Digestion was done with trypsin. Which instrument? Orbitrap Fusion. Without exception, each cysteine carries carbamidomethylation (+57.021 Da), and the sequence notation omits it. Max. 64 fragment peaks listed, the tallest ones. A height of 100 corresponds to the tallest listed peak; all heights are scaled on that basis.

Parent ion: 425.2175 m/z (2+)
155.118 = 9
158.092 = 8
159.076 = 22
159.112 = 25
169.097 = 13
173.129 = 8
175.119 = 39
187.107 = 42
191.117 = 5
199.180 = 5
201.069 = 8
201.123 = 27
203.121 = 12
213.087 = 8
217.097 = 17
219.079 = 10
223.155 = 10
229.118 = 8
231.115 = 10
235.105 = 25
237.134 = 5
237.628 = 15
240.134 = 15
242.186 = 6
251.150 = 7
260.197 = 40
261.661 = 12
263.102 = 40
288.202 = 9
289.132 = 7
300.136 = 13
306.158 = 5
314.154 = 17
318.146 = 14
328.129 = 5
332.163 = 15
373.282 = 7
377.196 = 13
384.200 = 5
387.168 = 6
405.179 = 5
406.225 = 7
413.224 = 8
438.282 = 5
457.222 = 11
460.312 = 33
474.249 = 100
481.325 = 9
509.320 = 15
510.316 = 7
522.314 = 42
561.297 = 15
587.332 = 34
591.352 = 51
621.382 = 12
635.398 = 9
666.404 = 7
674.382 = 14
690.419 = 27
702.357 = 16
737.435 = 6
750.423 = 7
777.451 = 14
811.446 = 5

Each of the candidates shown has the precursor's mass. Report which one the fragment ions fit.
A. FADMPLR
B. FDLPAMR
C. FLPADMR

Answer: B, FDLPAMR. A count of matched b and y ions gives 3 for A, 8 for B and 3 for C.

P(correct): 99%
Ion assignments: 474.25 y4+, 263.10 b2+, 175.12 y1+, 587.33 y5+, 235.11 a2+, 702.36 y6+, 237.63 y4++, 300.14 internal PAM, 377.20 y3+, 457.22 y4-NH3+, 413.22 internal LPAM, 158.09 y1-NH3+, 289.13 y2-NH3+, 306.16 y2+
Looks chimeric with: ASVMSILK [z=2] - 159.08 b2+, 260.20 y2+, 373.28 y3+, 460.31 y4+, 591.35 y5+, 690.42 y6+, 777.45 y7+